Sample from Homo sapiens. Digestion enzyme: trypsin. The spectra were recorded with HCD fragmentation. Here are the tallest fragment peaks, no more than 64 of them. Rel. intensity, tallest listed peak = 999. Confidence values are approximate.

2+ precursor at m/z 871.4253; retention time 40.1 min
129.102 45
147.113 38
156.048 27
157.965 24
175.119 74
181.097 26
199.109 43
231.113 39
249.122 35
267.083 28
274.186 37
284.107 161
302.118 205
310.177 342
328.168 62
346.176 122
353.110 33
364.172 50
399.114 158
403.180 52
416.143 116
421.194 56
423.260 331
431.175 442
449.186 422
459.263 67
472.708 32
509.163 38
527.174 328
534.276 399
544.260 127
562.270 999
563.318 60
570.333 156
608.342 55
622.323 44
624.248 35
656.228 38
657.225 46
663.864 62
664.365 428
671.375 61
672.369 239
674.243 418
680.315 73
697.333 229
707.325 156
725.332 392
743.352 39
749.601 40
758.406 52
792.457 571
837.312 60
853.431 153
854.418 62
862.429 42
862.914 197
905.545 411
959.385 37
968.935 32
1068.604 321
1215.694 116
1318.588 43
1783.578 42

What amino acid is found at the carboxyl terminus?
It is arginine (R).

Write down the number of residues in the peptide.
15 amino acid residues.

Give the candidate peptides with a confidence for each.
(pyro)-QDGDQFYIKTSTTVR (firm)

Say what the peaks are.
m/z 175.119: y1
m/z 274.186: y2
m/z 399.114: b4
m/z 416.143: DGDQ internal
m/z 459.263: y4-NH3
m/z 509.163: b5-H2O
m/z 527.174: b5
m/z 563.318: y5
m/z 608.342: y10^2
m/z 656.228: b6-H2O
m/z 657.225: b6-NH3
m/z 663.864: y11-NH3^2
m/z 664.365: y6
m/z 672.369: y11^2
m/z 674.243: b6
m/z 758.406: y13^2
m/z 792.457: y7
m/z 837.312: b7
m/z 862.429: p-H2O^2
m/z 862.914: p-NH3^2
m/z 905.545: y8
m/z 1068.604: y9
m/z 1215.694: y10

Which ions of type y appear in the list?
y1, y2, y5, y6, y7, y8, y9, y10, y11 and y13.

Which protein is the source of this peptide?
Cellular retinoic acid-binding protein 1 (CRABP1, P29762), residues 46 to 60.